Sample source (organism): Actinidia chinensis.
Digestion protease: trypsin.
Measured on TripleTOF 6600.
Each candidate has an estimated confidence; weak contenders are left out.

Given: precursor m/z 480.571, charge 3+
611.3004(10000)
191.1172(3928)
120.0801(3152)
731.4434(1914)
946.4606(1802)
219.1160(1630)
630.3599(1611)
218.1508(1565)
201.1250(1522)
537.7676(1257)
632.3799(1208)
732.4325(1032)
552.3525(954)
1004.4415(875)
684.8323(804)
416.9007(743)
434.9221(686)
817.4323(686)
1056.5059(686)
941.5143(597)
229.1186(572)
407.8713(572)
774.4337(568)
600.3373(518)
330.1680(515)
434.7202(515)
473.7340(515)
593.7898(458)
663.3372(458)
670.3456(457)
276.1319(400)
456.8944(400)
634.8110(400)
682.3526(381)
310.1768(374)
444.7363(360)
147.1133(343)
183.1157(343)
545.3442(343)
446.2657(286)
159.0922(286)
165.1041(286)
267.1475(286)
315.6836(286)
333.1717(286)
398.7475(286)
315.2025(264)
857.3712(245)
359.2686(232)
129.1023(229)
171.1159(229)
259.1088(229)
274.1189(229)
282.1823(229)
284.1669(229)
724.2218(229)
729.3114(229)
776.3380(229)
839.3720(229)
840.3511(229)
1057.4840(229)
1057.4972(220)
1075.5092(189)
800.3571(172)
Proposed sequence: AFFQEFSHLDAK
How sure: near certain, 99%
PTMs: none
Chemical formula: C68H94N16O19
Calculated mass: 1438.6881 Da
Share of listed intensity explained: 62%
Cleavages seen: 11 of 11
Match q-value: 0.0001
Precursor neutral mass: 1438.691 Da
Order taken from the database: none
Fragment annotation: 120.08 is immonium F, 129.10 is y1-H2O, 147.11 is y1, 191.12 is a2, 201.13 is y2-NH3, 218.15 is y2, 219.12 is b2, 229.12 is int LD, 333.17 is y3, 407.87 is y10 3+, 446.27 is y4, 456.89 is y11 3+, 473.73 is y8 2+, 537.77 is y9 2+, 611.30 is y10 2+, 670.35 is y6, 684.83 is y11 2+, 817.43 is y7, 839.37 is b7-H2O, 840.35 is b7-NH3, 857.37 is b7, 946.46 is y8, 1056.51 is y9-H2O, 1057.50 is y9-NH3